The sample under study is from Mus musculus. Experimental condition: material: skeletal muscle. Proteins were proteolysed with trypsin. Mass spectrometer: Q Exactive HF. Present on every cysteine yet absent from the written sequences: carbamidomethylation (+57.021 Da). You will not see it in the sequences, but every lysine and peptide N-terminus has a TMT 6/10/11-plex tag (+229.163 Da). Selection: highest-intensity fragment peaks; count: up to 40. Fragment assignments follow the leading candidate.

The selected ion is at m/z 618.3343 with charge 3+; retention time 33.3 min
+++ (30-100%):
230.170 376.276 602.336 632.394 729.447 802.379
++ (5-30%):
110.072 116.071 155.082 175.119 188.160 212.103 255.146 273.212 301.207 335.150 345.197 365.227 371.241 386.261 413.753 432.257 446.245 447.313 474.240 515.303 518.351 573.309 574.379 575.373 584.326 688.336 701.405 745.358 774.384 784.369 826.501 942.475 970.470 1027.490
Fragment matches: 376.28 y1, 447.31 y2, 518.35 y3, 575.37 y4, 632.39 y5, 729.45 y6, 365.23 y6(2+), 826.50 y7, 413.75 y7(2+), 345.20 b1, 474.24 b2, 573.31 b3, 688.34 b4, 745.36 b5, 802.38 b6, 970.47 b8, 1027.49 b9, 784.37 b6-H2O, 446.25 a2, 774.38 a6, 942.48 a8, 155.08 internal-GP, 212.10 internal-GGP, 230.17 tag ion
Peptide: DEVDGGPAGPPGGAAK
Match confidence: very strong
Could also be: none found
Mods: only the fixed ones; Chemical formula: C74[13C]8H131N19[15N]2O27; Error: +4.2 ppm; Intensity explained: 77%; Cleavages seen: 14 of 15; Protein: Cell cycle control protein 50A (Tmem30a, Q8VEK0); Residues whose order the peaks leave open: P7-A8